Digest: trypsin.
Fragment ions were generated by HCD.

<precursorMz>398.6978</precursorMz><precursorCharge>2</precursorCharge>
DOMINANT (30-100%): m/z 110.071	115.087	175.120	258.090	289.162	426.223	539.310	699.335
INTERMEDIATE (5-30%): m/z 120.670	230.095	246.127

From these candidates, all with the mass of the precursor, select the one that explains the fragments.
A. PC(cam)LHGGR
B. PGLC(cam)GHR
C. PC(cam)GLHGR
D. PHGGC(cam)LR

Chosen: A (PC(cam)LHGGR). Count the b and y ions that match: 6 for A, 2 for B, 4 for C and 2 for D.

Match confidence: 0.99
Fragment matches:
* 110.071 = H immonium
* 426.223 = y4
* 699.335 = y6
* 539.310 = y5
* 258.090 = b2
* 175.120 = y1
* 289.162 = y3
* 230.095 = a2